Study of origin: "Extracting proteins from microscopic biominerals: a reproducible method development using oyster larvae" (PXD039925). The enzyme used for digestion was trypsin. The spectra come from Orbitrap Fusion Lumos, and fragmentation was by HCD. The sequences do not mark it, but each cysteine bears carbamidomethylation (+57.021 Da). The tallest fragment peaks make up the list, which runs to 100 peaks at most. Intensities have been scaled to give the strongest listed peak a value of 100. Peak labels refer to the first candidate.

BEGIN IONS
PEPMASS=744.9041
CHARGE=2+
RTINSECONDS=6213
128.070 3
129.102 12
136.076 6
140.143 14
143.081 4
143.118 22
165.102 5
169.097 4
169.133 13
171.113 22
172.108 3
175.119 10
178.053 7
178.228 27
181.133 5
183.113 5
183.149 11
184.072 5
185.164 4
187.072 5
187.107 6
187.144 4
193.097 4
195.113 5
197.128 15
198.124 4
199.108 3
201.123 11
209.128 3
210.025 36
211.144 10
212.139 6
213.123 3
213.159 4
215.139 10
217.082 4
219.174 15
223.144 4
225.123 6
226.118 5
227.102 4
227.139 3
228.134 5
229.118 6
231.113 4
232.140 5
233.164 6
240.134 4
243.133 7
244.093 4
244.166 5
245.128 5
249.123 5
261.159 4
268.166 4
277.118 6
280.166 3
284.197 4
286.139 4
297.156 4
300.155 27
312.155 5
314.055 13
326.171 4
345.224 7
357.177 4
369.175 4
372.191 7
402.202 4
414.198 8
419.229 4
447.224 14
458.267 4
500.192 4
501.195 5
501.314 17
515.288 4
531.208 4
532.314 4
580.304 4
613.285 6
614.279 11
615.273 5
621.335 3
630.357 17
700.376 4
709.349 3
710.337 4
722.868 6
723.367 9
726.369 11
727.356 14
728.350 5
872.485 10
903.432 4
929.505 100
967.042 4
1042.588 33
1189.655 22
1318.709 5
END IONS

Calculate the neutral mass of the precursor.
1487.794 Da, i.e. (m/z − 1.00728) × 2.

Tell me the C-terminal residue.
Residue: arginine (R).

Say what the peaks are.
175.12 (y1 +R), 232.14 (y2 +G), 345.22 (y3 +L), 501.31 (y5 +GV), 630.36 (y6 +E), 872.49 (y8 +EI), 929.51 (y9 +G), 1042.59 (y10 +L), 1189.66 (y11 +F), 1318.71 (y12 +E), 171.11 (b2 +GI), 300.16 (b3 +E), 447.22 (b4 +F), 143.12 (a2), 419.23 (a4), 286.14 (internal EGV)

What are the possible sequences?
GIEFLGEIEGVLGR (99%)

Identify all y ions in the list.
y1, y2, y3, y5, y6, y8, y9, y10, y11 and y12.

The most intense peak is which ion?
m/z 929.505 is identified as y9, representing the last 9 residues (GEIEGVLGR), charge 1+.

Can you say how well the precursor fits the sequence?
Taking 744.9065 as the calculated m/z, the error equals -3.2 ppm.

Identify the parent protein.
Collagen alpha-4(VI) chain (CGI_10009194, K1PTA3, Magallana gigas), residues 1328 to 1341 (other genes whose proteins hold it: 1).